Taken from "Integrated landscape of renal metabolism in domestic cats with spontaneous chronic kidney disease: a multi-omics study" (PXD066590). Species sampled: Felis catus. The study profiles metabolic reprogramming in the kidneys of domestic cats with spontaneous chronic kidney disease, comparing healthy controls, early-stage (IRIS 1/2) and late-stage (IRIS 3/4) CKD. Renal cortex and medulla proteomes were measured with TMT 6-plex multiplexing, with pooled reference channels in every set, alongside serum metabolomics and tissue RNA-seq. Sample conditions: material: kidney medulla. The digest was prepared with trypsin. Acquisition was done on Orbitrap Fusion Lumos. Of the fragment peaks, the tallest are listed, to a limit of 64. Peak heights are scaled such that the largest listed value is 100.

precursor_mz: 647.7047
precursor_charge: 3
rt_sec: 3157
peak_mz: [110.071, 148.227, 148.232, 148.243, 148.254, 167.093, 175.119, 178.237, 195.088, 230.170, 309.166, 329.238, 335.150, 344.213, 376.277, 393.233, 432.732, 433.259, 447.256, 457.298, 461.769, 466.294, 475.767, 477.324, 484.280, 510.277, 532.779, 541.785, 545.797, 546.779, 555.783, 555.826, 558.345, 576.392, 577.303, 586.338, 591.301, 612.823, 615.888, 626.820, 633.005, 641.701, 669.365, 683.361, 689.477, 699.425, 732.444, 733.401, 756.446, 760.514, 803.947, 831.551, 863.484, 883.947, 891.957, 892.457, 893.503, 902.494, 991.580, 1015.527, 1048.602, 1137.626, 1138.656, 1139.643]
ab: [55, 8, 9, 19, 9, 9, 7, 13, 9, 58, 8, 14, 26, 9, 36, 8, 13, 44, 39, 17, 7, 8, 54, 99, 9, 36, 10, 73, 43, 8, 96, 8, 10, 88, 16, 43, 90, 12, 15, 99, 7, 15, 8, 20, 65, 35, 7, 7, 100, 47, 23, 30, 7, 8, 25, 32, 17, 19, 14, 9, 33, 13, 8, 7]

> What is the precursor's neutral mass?
Take the m/z, subtract 1.00728, multiply what remains by 3, and you get 1940.092 Da.

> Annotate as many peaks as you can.
| m/z | ion |
|---|---|
| 376.277 | y1 |
| 477.324 | y2 |
| 576.392 | y3 |
| 689.477 | y4 |
| 760.514 | y5 |
| 831.551 | y6 |
| 991.580 | y7 |
| 1048.602 | y8 |
| 329.238 | b1 |
| 457.298 | b2 |
| 586.338 | b3 |
| 699.425 | b4 |
| 756.446 | b5 |
| 893.503 | b6 |
| 447.256 | b6(2+) |
| 475.767 | b7(2+) |
| 555.783 | b8(2+) |
| 591.301 | b9(2+) |
| 626.820 | b10(2+) |
| 683.361 | b11(2+) |
| 546.779 | b8-18(2+) |
| 558.345 | a3 |
| 641.701 | precursor-18(3+) |
| 167.093 | internal GH-28 |
| 195.088 | internal GH |
| 110.071 | imm(H) |
| 230.170 | intact tag |

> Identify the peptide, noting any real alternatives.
{"[TMT6plex]-VQELGHGC[Carbamidomethyl]AALVTK[TMT6plex]": "99%"}

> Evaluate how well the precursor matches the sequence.
Since the calculated m/z is 647.7046, the error works out to +0.2 ppm.

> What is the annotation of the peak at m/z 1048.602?
The annotation at m/z 1048.602 is y8, which stands for the last 8 residues (GCAALVTK), charge 1+.

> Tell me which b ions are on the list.
b1, b2, b3, b4, b5, b6, b7, b8, b9, b10 and b11.

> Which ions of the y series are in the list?
y1, y2, y3, y4, y5, y6, y7 and y8.